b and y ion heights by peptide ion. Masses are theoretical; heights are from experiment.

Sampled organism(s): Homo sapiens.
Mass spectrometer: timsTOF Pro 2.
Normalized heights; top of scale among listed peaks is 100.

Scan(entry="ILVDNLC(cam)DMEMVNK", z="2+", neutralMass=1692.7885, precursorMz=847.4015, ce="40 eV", ions=[
    (227.175, 81, "b2+"),
    (261.156, 31, "y2+"),
    (360.224, 74, "y3+"),
    (441.271, 77, "b4+"),
    (491.265, 68, "y4+"),
    (555.314, 83, "b5+"),
    (620.307, 100, "y5+"),
    (668.398, 38, "b6+"),
    (751.348, 35, "y6+"),
    (866.375, 71, "y7+"),
    (943.455, 32, "b8+"),
    (1026.405, 40, "y8+"),
    (1139.489, 20, "y9+"),
    (1253.532, 23, "y10+"),
    (1368.559, 38, "y11+"),
    (1467.628, 64, "y12+"),
    (1580.712, 5, "y13+")
])

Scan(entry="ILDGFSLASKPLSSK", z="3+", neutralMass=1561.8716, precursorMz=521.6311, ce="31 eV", ions=[
    (321.177, 50, "y3+"),
    (399.224, 48, "b4+"),
    (409.243, 82, "y8++"),
    (465.785, 100, "y9++"),
    (509.301, 64, "y10++"),
    (531.314, 75, "y5+"),
    (633.324, 13, "b6+"),
    (659.409, 53, "y6+"),
    (668.859, 57, "y13++"),
    (725.401, 50, "y14++"),
    (746.441, 43, "y7+"),
    (817.478, 65, "y8+"),
    (930.562, 53, "y9+"),
    (1017.594, 44, "y10+"),
    (1329.741, 4, "b13+"),
    (1336.711, 49, "y13+")
])

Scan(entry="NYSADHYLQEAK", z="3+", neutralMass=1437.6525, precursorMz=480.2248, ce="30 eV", ions=[
    (218.150, 11, "y2+"),
    (347.193, 43, "y3+"),
    (365.146, 38, "b3+"),
    (444.732, 28, "y7++"),
    (475.251, 43, "y4+"),
    (502.246, 47, "y8++"),
    (537.764, 100, "y9++"),
    (581.280, 70, "y10++"),
    (588.335, 68, "y5+"),
    (662.812, 39, "y11++"),
    (751.398, 67, "y6+"),
    (888.457, 30, "y7+"),
    (1003.484, 29, "y8+"),
    (1074.521, 21, "y9+")
])

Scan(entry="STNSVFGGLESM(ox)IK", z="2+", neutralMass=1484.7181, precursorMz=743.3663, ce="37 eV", ions=[
    (303.130, 63, "b3+"),
    (390.162, 59, "b4+"),
    (489.230, 54, "b5+"),
    (494.264, 53, "y4+"),
    (623.307, 41, "y5+"),
    (636.299, 31, "b6+"),
    (693.320, 57, "b7+"),
    (736.391, 13, "y6+"),
    (750.342, 32, "b8+"),
    (793.412, 58, "y7+"),
    (850.434, 100, "y8+"),
    (863.426, 46, "b9+"),
    (997.502, 78, "y9+"),
    (1183.603, 34, "y11+")
])